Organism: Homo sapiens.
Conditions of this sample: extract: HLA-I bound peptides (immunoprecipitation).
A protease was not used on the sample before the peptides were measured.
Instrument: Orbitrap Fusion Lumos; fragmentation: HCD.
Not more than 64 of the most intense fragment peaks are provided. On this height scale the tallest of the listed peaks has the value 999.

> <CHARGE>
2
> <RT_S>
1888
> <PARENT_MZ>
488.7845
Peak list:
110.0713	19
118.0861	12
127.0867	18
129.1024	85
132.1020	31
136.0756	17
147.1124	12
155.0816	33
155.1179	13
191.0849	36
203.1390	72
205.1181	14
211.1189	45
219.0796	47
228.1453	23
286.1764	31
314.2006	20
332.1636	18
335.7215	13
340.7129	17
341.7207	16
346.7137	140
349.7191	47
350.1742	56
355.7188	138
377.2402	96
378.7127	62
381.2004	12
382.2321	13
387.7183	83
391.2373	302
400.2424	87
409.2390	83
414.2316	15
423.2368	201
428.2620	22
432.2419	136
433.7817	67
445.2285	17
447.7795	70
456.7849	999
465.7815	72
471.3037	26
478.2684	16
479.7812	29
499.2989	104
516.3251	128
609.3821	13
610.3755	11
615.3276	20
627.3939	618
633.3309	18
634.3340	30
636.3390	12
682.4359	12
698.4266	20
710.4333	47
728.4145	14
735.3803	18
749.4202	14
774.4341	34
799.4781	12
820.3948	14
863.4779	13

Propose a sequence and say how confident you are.
#1 ARLSAKM[Oxidation]AL (prob. 0.99)

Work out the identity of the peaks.
132.1020 y1
203.1390 y2
350.1742 y3
478.2684 y4
636.3390 y6
749.4202 y7
228.1453 b2
428.2620 b4
499.2989 b5
627.3939 b6
314.2006 b6(2+)
774.4341 b7
387.7183 b7(2+)
423.2368 b8(2+)
286.1764 y3-64
332.1636 y3-18
211.1189 b2-17
609.3821 b6-18
710.4333 b7-64
378.7127 b7-18(2+)
414.2316 b8-18(2+)
471.3037 a5
456.7849 prec-64(2+)
479.7812 prec-18(2+)

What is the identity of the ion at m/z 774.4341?
m/z 774.4341 is assigned as b7, that is, the first 7 residues (ARLSAKM), charge 1+.

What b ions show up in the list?
b2, b4, b5, b6, b7 and b8.

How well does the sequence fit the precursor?
The theoretical value, m/z 488.7840, yields a relative error of +0.9 ppm.